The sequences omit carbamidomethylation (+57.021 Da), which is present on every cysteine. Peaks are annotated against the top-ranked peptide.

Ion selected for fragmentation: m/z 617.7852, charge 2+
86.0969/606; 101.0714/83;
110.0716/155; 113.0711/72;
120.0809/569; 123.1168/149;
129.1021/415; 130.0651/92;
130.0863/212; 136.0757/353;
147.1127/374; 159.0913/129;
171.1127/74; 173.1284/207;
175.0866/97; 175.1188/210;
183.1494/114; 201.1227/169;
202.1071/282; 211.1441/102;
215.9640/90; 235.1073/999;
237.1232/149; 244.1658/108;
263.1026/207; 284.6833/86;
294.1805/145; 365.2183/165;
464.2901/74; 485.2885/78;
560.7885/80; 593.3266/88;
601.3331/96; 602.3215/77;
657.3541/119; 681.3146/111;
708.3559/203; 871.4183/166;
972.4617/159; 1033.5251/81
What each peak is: 147.1127 (y1); 294.1805 (y2); 365.2183 (y3); 464.2901 (y4); 593.3266 (y5); 708.3559 (y6); 871.4183 (y7); 972.4617 (y8); 263.1026 (b2); 129.1021 (y1-H2O); 130.0863 (y1-NH3); 235.1073 (a2); 171.1127 (int(VA)); 120.0809 (Imm-F); 136.0757 (Imm-Y)
Hits:
1. DFTYDEVAFK: 0.99
Molecular formula: C58H79N11O19
Calculated mass: 1233.5554 Da
From protein: Sucrase-isomaltase, intestinal (Sis, F8VQM5)
Position in protein: 387-396
Protein's organism: Mus musculus

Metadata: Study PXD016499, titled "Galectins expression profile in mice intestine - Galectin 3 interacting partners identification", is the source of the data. Source organism: Mus musculus. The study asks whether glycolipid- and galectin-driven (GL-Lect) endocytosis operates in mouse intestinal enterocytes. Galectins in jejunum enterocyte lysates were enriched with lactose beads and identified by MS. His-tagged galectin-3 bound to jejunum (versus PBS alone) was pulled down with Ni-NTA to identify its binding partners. The sample: strain: C57BL/6; material: jejunum enterocytes. Protein cleavage by trypsin. MS/MS fragmentation: HCD.